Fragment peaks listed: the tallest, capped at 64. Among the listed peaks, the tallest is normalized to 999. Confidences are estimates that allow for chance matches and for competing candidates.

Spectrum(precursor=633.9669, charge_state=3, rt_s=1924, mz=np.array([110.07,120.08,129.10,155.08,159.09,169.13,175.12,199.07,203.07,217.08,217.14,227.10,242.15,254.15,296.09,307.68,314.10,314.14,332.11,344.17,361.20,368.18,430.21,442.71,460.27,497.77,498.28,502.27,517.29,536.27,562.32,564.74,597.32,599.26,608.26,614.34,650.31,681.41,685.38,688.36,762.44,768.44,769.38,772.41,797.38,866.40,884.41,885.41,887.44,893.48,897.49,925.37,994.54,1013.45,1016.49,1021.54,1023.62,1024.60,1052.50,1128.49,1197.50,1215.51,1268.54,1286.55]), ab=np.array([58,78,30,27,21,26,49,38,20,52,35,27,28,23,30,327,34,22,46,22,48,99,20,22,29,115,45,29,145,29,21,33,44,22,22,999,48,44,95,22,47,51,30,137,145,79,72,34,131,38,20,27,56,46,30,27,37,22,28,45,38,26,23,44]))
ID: VMHPAGGFSEDSAPGVWR [very high]
Modifications: none
Bond coverage: 13 of 17
Residues the ladder does not order: V1-H3, P4-A5
Annotation: {"imm. H": 110.07, "imm. F": 120.08, "internal PG": 155.08, "imm. W": 159.09, "y1+": 175.12, "internal SE-H2O": 199.07, "internal DS": 203.07, "internal SE": 217.08, "internal PGV": 254.15, "y5++": 307.68, "internal SED-H2O": 314.10, "internal SED": 332.11, "y2-NH3+": 344.17, "y2+": 361.20, "b3+": 368.18, "internal PAGGF": 430.21, "b9++": 442.71, "y3+": 460.27, "y4+": 517.29, "b5+": 536.27, "b11++": 564.74, "y5-NH3+": 597.32, "b12-H2O++": 599.26, "b12++": 608.26, "y5+": 614.34, "b7+": 650.31, "y6+": 685.38, "y7+": 772.41, "b8+": 797.38, "b9-H2O+": 866.40, "b9+": 884.41, "y8+": 887.44, "b10+": 1013.45, "y9+": 1016.49, "b11+": 1128.49, "b12-H2O+": 1197.50, "b12+": 1215.51, "b13-H2O+": 1268.54, "b13+": 1286.55}

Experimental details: Sample from Homo sapiens. Dissociation method: HCD.